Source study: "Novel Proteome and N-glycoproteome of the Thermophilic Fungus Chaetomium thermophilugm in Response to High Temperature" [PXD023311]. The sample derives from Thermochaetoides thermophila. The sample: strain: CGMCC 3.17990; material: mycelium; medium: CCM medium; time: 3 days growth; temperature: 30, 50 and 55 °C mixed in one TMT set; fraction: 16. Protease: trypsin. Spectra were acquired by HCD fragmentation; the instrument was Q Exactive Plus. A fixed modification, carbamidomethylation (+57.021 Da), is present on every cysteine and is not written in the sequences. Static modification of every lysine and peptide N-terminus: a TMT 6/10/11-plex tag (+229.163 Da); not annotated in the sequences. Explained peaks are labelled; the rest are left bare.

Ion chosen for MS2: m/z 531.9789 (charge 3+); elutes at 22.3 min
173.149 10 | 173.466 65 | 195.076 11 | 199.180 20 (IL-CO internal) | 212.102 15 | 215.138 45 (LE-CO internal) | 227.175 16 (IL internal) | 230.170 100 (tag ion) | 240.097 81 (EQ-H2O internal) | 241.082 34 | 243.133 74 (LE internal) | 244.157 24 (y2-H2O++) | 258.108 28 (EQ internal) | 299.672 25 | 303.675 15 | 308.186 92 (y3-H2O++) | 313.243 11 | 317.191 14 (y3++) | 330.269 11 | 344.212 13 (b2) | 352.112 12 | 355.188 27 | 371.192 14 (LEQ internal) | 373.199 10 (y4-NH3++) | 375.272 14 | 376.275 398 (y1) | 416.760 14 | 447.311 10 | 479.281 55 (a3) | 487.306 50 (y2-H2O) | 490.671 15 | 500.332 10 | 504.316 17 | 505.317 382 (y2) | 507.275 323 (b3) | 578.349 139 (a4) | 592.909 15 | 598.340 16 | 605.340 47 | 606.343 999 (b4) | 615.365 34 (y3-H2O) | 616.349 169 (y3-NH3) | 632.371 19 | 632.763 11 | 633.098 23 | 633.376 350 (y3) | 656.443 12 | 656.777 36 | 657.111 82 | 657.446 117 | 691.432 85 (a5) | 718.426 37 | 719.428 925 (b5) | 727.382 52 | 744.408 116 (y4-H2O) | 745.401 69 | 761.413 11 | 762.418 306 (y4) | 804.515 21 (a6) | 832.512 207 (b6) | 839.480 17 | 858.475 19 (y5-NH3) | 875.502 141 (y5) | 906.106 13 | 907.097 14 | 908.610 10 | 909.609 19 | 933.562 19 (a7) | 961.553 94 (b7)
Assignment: GGYVILEQEK - 0.99
Mods: only the fixed ones
Chemical formula: C67[13C]8H122N14[15N]2O21
Mass error: -1.9 ppm
Bond coverage: 8 of 9
Protein match: Transketolase (CTHT_0066780, G0SGL7)
Protein's organism: Chaetomium thermophilum
Observed mass: 1592.915 Da
Residues whose order the peaks leave open: G1-G2